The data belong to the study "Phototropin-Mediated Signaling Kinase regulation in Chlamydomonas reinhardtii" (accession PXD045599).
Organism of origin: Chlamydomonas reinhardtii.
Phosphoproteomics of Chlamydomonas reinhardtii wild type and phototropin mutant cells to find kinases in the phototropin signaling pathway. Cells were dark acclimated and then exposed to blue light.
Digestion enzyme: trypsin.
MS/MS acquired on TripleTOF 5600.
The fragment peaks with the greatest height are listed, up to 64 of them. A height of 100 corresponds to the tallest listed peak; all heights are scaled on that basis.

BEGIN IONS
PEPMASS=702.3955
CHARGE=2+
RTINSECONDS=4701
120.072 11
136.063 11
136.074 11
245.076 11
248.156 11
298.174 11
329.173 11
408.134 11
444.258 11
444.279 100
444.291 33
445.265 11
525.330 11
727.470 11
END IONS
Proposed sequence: GVYEDLLAVPVTK, probability 0.90
Mass error: +4.0 ppm
Cleavages seen: 3 of 12
From protein: proline--tRNA ligase (CHLRE_10g429100v5, A0A2K3D9Q8)
Protein positions: 240-252
Neutral mass: 1402.776 Da
Residues the ladder does not order: G1-L6, L7-V9, P10-V11, T12-K13
Annotated peaks: 248.156 is y2; 444.279 is y4; 727.470 is y7; 525.330 is y5-H2O; 245.076 is internal-ED; 298.174 is internal-PVT; 136.074 is imm(Y)